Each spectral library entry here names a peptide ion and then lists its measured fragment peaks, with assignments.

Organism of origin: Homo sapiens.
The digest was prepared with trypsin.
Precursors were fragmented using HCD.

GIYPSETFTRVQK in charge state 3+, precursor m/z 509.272
mz 143.118 intens 47 <a2+> / mz 147.113 intens 13 <y1+>
mz 157.097 intens 12 <internal-PS-CO> / mz 171.112 intens 13 <b2+>
mz 173.128 intens 5 / mz 175.119 intens 7
mz 185.091 intens 9 <internal-PS> / mz 185.164 intens 8
mz 199.180 intens 5 / mz 217.133 intens 6
mz 228.134 intens 7 <internal-VQ> / mz 233.128 intens 8
mz 233.164 intens 6 / mz 245.127 intens 5
mz 261.126 intens 6 / mz 261.155 intens 6
mz 292.129 intens 14 / mz 296.124 intens 6 <internal-PSE-H2O>
mz 314.134 intens 6 <internal-PSE> / mz 349.699 intens 6
mz 398.215 intens 23 <y10+++> / mz 434.754 intens 7
mz 440.256 intens 5 <y7++> / mz 450.716 intens 5
mz 452.570 intens 5 <y11+++> / mz 456.243 intens 7
mz 459.728 intens 5 / mz 517.282 intens 9
mz 523.764 intens 5 / mz 539.289 intens 5 <y9-H2O++>
mz 545.266 intens 8 / mz 548.292 intens 18 <y9++>
mz 567.818 intens 7 / mz 587.813 intens 9 <y10-H2O++>
mz 588.312 intens 9 <y10-H2O++ iso1> / mz 596.819 intens 100 <y10++>
mz 603.345 intens 10 / mz 625.336 intens 5
mz 631.391 intens 11 <y5+> / mz 644.372 intens 6
mz 647.379 intens 12 / mz 657.819 intens 6
mz 665.390 intens 6 / mz 669.346 intens 5 <y11-H2O++>
mz 677.359 intens 5 / mz 678.351 intens 34 <y11++>
mz 698.395 intens 21 / mz 706.855 intens 6
mz 774.414 intens 15 / mz 775.418 intens 17
mz 778.456 intens 14 <y6+> / mz 791.376 intens 6
mz 793.423 intens 13 / mz 808.403 intens 10
mz 846.467 intens 5 / mz 879.502 intens 23 <y7+>
mz 881.496 intens 5 / mz 903.492 intens 7
mz 918.460 intens 9 / mz 921.489 intens 6
mz 949.473 intens 5 / mz 967.486 intens 5
mz 1008.546 intens 16 <y8+> / mz 1095.578 intens 35 <y9+>
Confidence in the match: very high, 99%